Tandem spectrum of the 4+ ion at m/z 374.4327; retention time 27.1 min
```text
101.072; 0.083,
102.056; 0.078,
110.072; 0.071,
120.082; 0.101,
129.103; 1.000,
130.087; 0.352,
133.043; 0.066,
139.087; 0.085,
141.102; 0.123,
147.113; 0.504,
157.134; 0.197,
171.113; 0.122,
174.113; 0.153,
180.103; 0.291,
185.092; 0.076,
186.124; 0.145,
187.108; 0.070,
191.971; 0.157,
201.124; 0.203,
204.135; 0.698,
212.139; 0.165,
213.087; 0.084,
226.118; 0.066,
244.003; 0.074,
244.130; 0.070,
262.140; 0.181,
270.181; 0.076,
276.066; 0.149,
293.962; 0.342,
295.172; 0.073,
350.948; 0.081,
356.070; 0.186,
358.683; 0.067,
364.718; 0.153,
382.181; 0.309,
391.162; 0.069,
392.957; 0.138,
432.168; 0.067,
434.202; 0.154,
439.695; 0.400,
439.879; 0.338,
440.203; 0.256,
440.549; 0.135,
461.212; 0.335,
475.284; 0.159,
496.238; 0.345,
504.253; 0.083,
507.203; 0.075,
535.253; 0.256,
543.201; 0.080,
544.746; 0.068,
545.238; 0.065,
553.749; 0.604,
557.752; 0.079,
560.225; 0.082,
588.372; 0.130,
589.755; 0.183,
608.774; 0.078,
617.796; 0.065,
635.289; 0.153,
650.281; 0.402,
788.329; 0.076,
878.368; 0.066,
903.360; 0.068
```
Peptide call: IM[Oxidation]KDLDQC[Carbamidomethyl]RDGK, probability 0.99
Molecular formula: C59H103N19O22S2
Theoretical neutral mass: 1493.6966 Da
Matched intensity: 47%
Backbone bonds with an ion: 9 of 11
Source protein: Protein S100-A10 (S100A10, P60903)
Neutral mass: 1493.702 Da
Stretches of unproven order: C8-D10
Peaks accounted for:
```text
101.072; 0.083 "immonium Q",
102.056; 0.078 "unassigned",
110.072; 0.071 "unassigned",
120.082; 0.101 "unassigned",
129.103; 1.000 "y1-H2O",
130.087; 0.352 "y1-NH3",
133.043; 0.066 "immonium C(cam)",
139.087; 0.085 "unassigned",
141.102; 0.123 "unassigned",
147.113; 0.504 "y1",
157.134; 0.197 "unassigned",
171.113; 0.122 "unassigned",
174.113; 0.153 "unassigned",
180.103; 0.291 "unassigned",
185.092; 0.076 "unassigned",
186.124; 0.145 "y2-H2O",
187.108; 0.070 "y2-NH3",
191.971; 0.157 "unassigned",
201.124; 0.203 "unassigned",
204.135; 0.698 "y2",
212.139; 0.165 "unassigned",
213.087; 0.084 "unassigned",
226.118; 0.066 "unassigned",
244.003; 0.074 "unassigned",
244.130; 0.070 "unassigned",
262.140; 0.181 "unassigned",
270.181; 0.076 "unassigned",
276.066; 0.149 "unassigned",
293.962; 0.342 "unassigned",
295.172; 0.073 "unassigned",
350.948; 0.081 "unassigned",
356.070; 0.186 "unassigned",
358.683; 0.067 "unassigned",
364.718; 0.153 "unassigned",
382.181; 0.309 "y6^2",
391.162; 0.069 "unassigned",
392.957; 0.138 "unassigned",
432.168; 0.067 "int. C[Carbamidomethyl]RD",
434.202; 0.154 "unassigned",
439.695; 0.400 "y7^2",
439.879; 0.338 "unassigned",
440.203; 0.256 "unassigned",
440.549; 0.135 "unassigned",
461.212; 0.335 "y11^3",
475.284; 0.159 "unassigned",
496.238; 0.345 "y8^2",
504.253; 0.083 "b4",
507.203; 0.075 "unassigned",
535.253; 0.256 "unassigned",
543.201; 0.080 "unassigned",
544.746; 0.068 "y9-H2O^2",
545.238; 0.065 "y9-NH3^2",
553.749; 0.604 "y9^2",
557.752; 0.079 "unassigned",
560.225; 0.082 "int. DQC[Carbamidomethyl]R",
588.372; 0.130 "unassigned",
589.755; 0.183 "unassigned",
608.774; 0.078 "unassigned",
617.796; 0.065 "y10^2",
635.289; 0.153 "y5",
650.281; 0.402 "unassigned",
788.329; 0.076 "unassigned",
878.368; 0.066 "unassigned",
903.360; 0.068 "unassigned"
```

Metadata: Organism(s): Homo sapiens. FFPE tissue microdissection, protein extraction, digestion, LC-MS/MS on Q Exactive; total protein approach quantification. Recorded for this sample: material: colorectal tissue, microdissected cells (FFPE); clinical group: adenoma. Proteins were proteolysed with trypsin. Fragmentation: HCD.